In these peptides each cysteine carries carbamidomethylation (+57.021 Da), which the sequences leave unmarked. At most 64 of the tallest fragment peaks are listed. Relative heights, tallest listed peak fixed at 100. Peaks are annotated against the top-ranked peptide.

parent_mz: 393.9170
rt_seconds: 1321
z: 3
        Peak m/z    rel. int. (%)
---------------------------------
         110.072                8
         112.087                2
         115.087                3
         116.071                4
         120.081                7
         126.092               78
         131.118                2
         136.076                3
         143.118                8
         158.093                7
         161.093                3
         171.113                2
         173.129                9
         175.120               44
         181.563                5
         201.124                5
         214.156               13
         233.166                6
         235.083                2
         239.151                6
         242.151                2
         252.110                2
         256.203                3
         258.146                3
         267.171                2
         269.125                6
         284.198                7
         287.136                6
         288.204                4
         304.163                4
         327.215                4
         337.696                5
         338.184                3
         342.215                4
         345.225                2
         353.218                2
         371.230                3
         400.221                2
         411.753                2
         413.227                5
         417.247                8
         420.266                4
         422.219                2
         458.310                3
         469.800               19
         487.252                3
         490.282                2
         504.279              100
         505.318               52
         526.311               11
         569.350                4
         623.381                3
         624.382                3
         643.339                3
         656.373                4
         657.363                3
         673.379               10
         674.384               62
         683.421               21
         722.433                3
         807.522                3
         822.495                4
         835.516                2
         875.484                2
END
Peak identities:
175.120  y1 +R
288.204  y2 +L
458.310  y3 +K[+42.0106]
683.421  y5 +PQ
342.215  y5++
420.266  y6++ +R
469.800  y7++ +V
505.318  y8++ +A
242.151  b2 +K[+42.0106]A
171.113  b3++ +V
722.433  b6 +RPQ
158.093  y1-NH3
822.495  y6-NH3
411.753  y6-NH3++
143.118  a1
214.156  a2
327.215  int. AVR
112.087  immonium R-NH3
126.092  immonium K(ac)-NH3
Proposed peptides:
* K[+42.0106]AVRPQK[+42.0106]LR	0.90
Molecular formula: C52H94N18O13 | Monoisotopic mass: 1178.7248 Da | Error: +3.7 ppm | Intensity explained: 45% | Cleavages seen: 7 of 8 | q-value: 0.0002 | Species: Saccharomyces cerevisiae | Residues whose order the peaks leave open: P5-Q6

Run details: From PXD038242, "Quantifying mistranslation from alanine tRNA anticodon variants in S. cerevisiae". The biological source of the sample is Saccharomyces cerevisiae. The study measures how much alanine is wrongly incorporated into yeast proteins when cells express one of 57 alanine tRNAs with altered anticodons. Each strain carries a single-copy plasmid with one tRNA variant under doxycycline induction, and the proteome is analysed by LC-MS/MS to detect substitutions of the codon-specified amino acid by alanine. Sample details: material: cells; medium: medium lacking leucine and uracil. The enzyme used for digestion was trypsin. For these measurements the instrument was Orbitrap Eclipse and fragmentation was done by HCD.